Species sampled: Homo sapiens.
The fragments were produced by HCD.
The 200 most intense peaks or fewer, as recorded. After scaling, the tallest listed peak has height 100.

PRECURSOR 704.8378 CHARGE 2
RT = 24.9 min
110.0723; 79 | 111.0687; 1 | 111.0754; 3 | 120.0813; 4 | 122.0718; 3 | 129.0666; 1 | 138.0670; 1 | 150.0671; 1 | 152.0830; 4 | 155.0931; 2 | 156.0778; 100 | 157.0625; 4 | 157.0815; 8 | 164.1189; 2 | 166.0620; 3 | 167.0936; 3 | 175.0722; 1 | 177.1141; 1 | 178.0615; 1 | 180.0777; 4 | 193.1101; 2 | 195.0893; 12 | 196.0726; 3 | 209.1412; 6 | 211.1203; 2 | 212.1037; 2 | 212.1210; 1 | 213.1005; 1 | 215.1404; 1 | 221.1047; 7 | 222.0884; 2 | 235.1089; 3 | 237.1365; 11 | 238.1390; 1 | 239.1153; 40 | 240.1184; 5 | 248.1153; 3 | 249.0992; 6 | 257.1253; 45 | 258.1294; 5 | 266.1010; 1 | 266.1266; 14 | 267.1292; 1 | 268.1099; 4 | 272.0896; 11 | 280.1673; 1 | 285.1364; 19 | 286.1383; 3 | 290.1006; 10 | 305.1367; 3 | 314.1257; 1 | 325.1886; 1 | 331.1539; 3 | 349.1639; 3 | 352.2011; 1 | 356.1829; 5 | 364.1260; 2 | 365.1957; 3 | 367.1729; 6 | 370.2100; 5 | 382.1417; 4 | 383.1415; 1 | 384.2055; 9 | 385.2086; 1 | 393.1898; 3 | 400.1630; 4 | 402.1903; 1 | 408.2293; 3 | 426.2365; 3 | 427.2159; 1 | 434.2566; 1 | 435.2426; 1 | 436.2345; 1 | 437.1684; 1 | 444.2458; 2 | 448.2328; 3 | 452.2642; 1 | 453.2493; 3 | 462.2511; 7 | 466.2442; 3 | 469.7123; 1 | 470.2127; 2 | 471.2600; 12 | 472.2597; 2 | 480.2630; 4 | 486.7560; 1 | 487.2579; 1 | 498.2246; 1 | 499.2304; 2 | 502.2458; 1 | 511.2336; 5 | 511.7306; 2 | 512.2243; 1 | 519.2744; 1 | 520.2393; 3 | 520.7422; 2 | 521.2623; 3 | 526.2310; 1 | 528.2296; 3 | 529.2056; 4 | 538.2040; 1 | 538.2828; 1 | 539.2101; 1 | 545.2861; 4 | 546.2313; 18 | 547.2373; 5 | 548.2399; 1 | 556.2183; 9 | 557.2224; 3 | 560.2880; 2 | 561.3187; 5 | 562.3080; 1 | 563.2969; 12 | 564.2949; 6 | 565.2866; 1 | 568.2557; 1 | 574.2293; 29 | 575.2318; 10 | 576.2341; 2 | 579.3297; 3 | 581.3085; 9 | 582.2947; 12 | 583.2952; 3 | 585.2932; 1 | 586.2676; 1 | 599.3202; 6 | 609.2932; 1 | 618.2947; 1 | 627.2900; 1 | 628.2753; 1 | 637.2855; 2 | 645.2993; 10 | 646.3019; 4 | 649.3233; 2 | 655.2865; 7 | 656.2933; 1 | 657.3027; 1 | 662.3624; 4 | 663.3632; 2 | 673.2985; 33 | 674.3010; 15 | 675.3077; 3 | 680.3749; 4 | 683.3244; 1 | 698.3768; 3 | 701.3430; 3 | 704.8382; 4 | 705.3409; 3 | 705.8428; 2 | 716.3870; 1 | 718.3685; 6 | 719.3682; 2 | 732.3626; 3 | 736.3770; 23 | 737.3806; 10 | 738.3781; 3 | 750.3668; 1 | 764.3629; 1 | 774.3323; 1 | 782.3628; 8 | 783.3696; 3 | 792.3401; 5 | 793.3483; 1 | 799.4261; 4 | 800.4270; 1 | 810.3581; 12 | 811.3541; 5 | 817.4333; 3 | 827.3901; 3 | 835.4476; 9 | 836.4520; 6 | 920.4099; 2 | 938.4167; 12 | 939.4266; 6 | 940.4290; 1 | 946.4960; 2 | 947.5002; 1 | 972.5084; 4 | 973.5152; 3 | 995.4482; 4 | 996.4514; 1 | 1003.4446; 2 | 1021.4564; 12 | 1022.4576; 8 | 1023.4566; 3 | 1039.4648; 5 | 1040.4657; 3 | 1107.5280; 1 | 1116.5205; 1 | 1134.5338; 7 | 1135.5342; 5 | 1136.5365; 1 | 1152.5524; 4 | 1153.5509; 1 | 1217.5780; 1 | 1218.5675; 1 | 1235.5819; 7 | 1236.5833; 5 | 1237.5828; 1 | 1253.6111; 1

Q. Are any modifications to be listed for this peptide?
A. The answer is no.

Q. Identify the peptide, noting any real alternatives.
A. SSDFHVHQTITH
Probability correct: 99%

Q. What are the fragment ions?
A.
156.0778  y1
110.0723  imm. H
257.1253  y2
239.1153  y2-H2O
673.2985  b6
574.2293  b5
736.3770  y6
285.1364  int. FH
546.2313  a5
674.3010  b6 isotope
266.1266  int. HQ
1021.4564  b9-H2O
810.3581  b7
471.2600  y4
938.4167  b8
582.2947  y5-NH3
237.1365  int. HV
272.0896  b3-H2O
737.3806  y6 isotope
645.2993  a6
290.1006  b3
575.2318  b5 isotope
835.4476  y7
556.2183  b5-H2O
581.3085  y5-H2O
384.2055  int. FHV
1022.4576  b9-H2O isotope
157.0815  y1 isotope
782.3628  a7
1235.5819  b11-H2O
655.2865  b6-H2O
1134.5338  b10-H2O
209.1412  int. HV-CO
939.4266  b8 isotope
367.1729  int. HQT
599.3202  y5
718.3685  y6-H2O
836.4520  y7 isotope
511.2336  b9-H2O 2+
547.2373  a5 isotope
1236.5833  b11-H2O isotope
240.1184  y2-H2O isotope
811.3541  b7 isotope
258.1294  y2 isotope
1135.5342  b10-H2O isotope
370.2100  y3
1039.4648  b9
792.3401  b7-H2O
704.8382  precursor 2+
157.0625  b2-H2O
400.1630  int. DFH
972.5084  y8
480.2630  int. HQTI
646.3019  a6 isotope
1152.5524  b10
120.0813  imm. F
705.3409  precursor 2+ isotope
453.2493  y4-H2O
1023.4566  b9-H2O 2nd isotope
349.1639  int. HQT-H2O
583.2952  y5-NH3 isotope
111.0754  imm. H isotope
675.3077  b6 2nd isotope
365.1957  int. VHQ
466.2442  int. VHQT
286.1383  int. FH isotope
973.5152  y8 isotope
557.2224  b5-H2O isotope
1040.4657  b9 isotope
520.2393  b9 2+
783.3696  a7 isotope
738.3781  y6 2nd isotope
817.4333  y7-H2O
521.2623  int. FHVH
472.2597  y4 isotope
499.2304  int. DFHV
719.3682  y6-H2O isotope
920.4099  b8-H2O
576.2341  b5 2nd isotope
560.2880  y9 2+
444.2458  int. QTIT
511.7306  b9-H2O 2+ isotope
705.8428  precursor 2+ 2nd isotope
520.7422  b9 2+ isotope
138.0670  y1-H2O
1237.5828  b11-H2O 2nd isotope
940.4290  b8 2nd isotope
1136.5365  b10-H2O 2nd isotope
1153.5509  b10 isotope
1217.5780  y10-NH3
618.2947  b11-H2O 2+
352.2011  y3-H2O
267.1292  int. HQ isotope
793.3483  b7-H2O isotope
469.7123  b8 2+
609.2932  y10-NH3 2+
486.7560  y8 2+
175.0722  b2
215.1404  int. TI
385.2086  int. FHV isotope
656.2933  b6-H2O isotope
487.2579  y8 2+ isotope
238.1390  int. HV isotope
548.2399  a5 2nd isotope
437.1684  b4
657.3027  b6-H2O 2nd isotope

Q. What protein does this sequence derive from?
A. Polyunsaturated fatty acid 5-lipoxygenase (ALOX5, P09917), residues 357 to 368.

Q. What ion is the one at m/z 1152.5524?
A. You are looking at b10 at m/z 1152.5524, which corresponds to the first 10 residues (SSDFHVHQTI), charge 1+.